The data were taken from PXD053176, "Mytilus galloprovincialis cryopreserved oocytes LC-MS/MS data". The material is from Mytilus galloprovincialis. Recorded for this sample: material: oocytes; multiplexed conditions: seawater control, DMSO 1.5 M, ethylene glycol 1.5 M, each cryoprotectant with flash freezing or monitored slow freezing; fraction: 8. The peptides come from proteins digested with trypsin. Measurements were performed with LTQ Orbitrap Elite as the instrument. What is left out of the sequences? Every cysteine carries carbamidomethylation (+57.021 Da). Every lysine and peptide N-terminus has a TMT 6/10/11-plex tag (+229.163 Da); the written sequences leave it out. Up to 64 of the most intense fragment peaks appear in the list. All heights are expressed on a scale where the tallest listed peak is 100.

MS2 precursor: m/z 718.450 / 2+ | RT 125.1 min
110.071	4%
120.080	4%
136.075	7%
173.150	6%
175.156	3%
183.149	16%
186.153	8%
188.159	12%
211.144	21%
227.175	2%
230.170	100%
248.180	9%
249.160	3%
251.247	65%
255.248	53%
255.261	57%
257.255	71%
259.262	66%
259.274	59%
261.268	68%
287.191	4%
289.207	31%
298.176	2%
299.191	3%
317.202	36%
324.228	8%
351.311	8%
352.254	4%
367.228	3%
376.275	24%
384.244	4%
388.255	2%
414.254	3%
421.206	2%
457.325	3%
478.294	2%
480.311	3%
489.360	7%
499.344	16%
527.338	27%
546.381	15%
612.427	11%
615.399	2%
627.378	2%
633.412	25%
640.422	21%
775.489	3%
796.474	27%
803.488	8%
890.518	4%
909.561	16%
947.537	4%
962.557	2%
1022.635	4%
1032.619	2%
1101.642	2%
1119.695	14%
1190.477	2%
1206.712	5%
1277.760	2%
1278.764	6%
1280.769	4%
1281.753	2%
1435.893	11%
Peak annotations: 376.275 [y1 +K]; 489.360 [y2 +L]; 546.381 [y3 +G]; 633.412 [y4 +S]; 796.474 [y5 +Y]; 909.561 [y6 +L]; 1022.635 [y7 +L]; 1119.695 [y8 +P]; 317.202 [b1 +S]; 414.254 [b2 +P]; 527.338 [b3 +L]; 640.422 [b4 +L]; 803.488 [b5 +Y]; 890.518 [b6 +S]; 947.537 [b7 +G]; 615.399 [y4-H2O]; 289.207 [a1]; 499.344 [a3]; 612.427 [a4]; 775.489 [a5]; 1435.893 [precursor]; 324.228 [int(PLL)]; 421.206 [int(LYSG)]; 136.075 [imm(Y)]; 230.170 [whole tag]
Leading candidate: SPLLYSGLK, probability 99%
Matched intensity: 42%
Backbone bonds with an ion: 8 of 8
Taxon: Mytilus galloprovincialis